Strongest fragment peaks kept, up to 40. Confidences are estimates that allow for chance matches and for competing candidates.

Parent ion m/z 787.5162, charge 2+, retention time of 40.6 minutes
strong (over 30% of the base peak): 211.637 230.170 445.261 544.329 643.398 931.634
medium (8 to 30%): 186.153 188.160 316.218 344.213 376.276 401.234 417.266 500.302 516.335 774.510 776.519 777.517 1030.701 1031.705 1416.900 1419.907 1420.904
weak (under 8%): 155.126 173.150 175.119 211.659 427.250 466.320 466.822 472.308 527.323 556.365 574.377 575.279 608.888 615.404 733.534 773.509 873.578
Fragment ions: {"376.28": "y1", "733.53": "y2", "931.63": "y4", "466.32": "y4(2+)", "1030.70": "y5", "344.21": "b1", "445.26": "b2", "544.33": "b3", "643.40": "b4", "427.25": "b2-H2O", "316.22": "a1", "417.27": "a2", "516.34": "a3", "615.40": "a4", "556.37": "PTK[TMT6plex] internal", "230.17": "cleaved tag", "466.82": "y4(2+) M+1", "1031.71": "y5 M+1"}
Plausible peptides:
1) [TMT6plex]-NTVVPTK[TMT6plex]K[TMT6plex]	very strong
Calculated monoisotopic mass: 1573.0172 Da
Species: Mus musculus
Precursor neutral mass: 1573.018 Da

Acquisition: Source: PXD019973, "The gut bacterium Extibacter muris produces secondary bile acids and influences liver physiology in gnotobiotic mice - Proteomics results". organism=Mus musculus. Digested with trypsin. MS instrument: Q Exactive HF.